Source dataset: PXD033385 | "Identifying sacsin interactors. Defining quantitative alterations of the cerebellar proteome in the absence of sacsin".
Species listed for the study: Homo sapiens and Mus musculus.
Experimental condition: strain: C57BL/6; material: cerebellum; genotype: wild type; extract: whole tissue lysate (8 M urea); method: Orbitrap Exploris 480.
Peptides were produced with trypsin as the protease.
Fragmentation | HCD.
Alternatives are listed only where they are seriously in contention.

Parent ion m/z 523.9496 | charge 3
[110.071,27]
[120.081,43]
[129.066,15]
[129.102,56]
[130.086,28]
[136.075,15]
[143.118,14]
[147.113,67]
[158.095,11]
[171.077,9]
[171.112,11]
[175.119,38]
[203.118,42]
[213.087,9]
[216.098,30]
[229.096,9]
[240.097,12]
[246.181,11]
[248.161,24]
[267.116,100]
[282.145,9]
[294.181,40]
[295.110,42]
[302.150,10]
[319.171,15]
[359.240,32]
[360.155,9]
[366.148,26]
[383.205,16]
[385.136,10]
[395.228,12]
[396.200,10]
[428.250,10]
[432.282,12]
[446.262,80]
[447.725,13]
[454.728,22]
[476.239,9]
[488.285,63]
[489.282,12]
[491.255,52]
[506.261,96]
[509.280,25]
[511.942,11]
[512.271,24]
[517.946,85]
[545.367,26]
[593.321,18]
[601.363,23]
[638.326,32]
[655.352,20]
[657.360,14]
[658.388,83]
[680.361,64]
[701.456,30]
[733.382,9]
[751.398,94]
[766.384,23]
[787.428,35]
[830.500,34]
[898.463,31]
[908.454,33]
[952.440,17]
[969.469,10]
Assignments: y1 175.119, y3 359.240, y4 488.285, y5 601.363, y6 658.388, y7 787.428, y11++ 657.360, b5 655.352, b8 969.469, y1-NH3 158.095, y8-NH3 898.463, b2-NH3 240.097, b3-NH3 396.200, b4-NH3 509.280, b5-NH3 638.326, b5-H2O++ 319.171, b6-NH3 766.384, b6-H2O++ 383.205, b7-H2O++ 447.725, b8-NH3 952.440, b8-H2O++ 476.239, p-H2O+++ 517.946
Likeliest peptide: QQRLEQEGLEALR, probability 99%
Chemical formula: C65H112N22O23
Theoretical neutral mass: 1568.8271 Da
Error: -0.1 ppm
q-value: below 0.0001
Organism: Mus musculus
Order not fixed by the main ion series: R3-E5, A11-L12
Apparently also in the isolation window: M[Oxidation]FASFPTTK [z=2] - y1 147.113, y2 248.161, b2 295.110, b3 366.148, y4 446.262, y6 680.361, y7 751.398